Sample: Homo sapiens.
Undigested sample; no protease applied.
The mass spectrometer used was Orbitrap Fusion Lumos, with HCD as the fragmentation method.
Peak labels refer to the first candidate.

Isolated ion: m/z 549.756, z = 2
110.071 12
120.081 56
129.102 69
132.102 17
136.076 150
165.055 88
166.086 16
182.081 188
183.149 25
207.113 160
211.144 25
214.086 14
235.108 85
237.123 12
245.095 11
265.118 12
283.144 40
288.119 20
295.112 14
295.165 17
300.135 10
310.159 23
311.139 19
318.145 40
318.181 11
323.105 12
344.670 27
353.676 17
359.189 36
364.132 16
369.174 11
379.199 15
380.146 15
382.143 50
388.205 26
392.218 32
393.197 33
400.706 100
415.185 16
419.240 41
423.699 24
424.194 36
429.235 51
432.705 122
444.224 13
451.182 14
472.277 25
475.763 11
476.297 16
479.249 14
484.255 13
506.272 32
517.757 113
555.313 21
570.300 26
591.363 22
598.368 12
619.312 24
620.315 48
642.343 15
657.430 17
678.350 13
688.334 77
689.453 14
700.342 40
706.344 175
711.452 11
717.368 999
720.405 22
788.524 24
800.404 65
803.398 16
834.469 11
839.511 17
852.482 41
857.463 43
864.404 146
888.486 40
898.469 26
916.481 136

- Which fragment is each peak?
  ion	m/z
y1 +F	166.086
y3 +PR	419.240
y4 +S	506.272
y5 +N	620.315
y6 +P	717.368
y6^2	359.189
y7 +M[+15.9949]	864.404
y7^2	432.705
b2 +SF	235.108
b3 +M[+15.9949]	382.143
y6-NH3	700.342
y7-CH4SO	800.404
y7-CH4SO^2	400.706
y7-H2O^2	423.699
y7-NH3^2	424.194
b3-CH4SO	318.145
b3-H2O	364.132
a2	207.113
precursor-CH4SO^2	517.757
internal M[+15.9949]P	245.095
internal FM[+15.9949]	295.112
imm. F	120.081

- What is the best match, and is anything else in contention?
  SFM[+15.9949]PNSPRF
Match confidence: 99%
Lower-ranked matches: none close
Likely also present: KTEIM[+15.9949]SPLY (2+), giving y1 182.081, y2 295.165, y3 392.218, b4 472.277, y4 479.249, b5 619.312, b6 706.344, b7 803.398, b8 916.481